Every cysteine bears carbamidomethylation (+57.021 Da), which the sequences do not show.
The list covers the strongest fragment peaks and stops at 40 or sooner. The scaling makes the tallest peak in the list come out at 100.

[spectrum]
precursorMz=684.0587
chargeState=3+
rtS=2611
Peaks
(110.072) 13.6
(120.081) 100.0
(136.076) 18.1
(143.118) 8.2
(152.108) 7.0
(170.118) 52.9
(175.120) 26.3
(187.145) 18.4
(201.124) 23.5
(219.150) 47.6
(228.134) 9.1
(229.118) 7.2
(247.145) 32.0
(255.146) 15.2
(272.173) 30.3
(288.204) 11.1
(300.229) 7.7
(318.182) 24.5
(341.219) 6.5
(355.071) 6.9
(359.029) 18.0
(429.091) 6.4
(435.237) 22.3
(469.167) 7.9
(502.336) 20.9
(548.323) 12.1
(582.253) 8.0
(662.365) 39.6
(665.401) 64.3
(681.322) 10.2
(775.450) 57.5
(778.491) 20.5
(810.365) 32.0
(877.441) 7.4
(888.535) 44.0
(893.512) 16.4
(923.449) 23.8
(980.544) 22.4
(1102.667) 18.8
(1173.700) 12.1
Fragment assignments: {"y1": 175.120, "y2": 272.173, "y3": 435.237, "y4": 548.323, "y5": 662.365, "y6": 775.450, "y7": 888.535, "y8": 1102.667, "y9": 1173.700, "b2": 247.145, "b3": 318.182, "b9": 877.441, "y2-NH3": 255.146, "a2": 219.150, "int. VT": 201.124, "int. LN": 228.134, "int. ILN": 341.219, "imm(F)": 120.081, "imm(Y)": 136.076}
Ranking:
1. FVAVTSSNAAK[hydroxyisobutyryl]ILNLYPR - 90%
Modified residues: hydroxyisobutyrylation on K11
Chemical formula: C94H152N24O27
Calculated monoisotopic mass: 2049.1259 Da
Error: +13.8 ppm
Bonds covered: 11 of 17
Neutral mass: 2049.154 Da
Order not shown by the fragments: F1-V2, V4-A9

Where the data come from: The specimen is from Mus musculus. Protein digestion was performed with trypsin. For these measurements the instrument was Q Exactive Plus and fragmentation was done by HCD.